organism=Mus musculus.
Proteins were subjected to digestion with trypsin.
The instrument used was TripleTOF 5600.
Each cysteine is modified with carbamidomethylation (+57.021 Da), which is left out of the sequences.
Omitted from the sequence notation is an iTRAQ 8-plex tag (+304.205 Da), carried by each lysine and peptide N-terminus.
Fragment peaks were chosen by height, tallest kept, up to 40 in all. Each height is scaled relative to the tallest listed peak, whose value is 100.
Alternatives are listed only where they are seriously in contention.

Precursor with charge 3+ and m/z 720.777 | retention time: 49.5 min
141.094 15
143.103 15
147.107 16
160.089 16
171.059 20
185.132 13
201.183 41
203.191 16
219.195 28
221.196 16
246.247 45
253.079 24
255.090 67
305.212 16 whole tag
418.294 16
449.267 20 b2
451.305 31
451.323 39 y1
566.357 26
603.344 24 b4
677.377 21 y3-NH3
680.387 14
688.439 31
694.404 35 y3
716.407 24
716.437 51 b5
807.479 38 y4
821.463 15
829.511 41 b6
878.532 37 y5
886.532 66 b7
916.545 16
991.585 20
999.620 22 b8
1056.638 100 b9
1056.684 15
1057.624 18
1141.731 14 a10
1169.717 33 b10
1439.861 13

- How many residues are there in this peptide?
  16 residues in total.

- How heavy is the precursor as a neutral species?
  Using (m/z − 1.00728) × 3, the mass is 2159.309 Da.

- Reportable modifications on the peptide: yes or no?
  Negative.

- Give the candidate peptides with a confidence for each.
    SGPGLIGLGIIALQDK | 0.99

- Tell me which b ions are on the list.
  b2, b4, b5, b6, b7, b8, b9 and b10.

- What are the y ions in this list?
  y1, y3, y4 and y5.

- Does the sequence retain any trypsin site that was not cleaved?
  No missed sites.

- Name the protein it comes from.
  Superkiller complex protein 3 (Skic3, F8VPK0), residues 271 to 286; number of other genes with the same peptide: 1.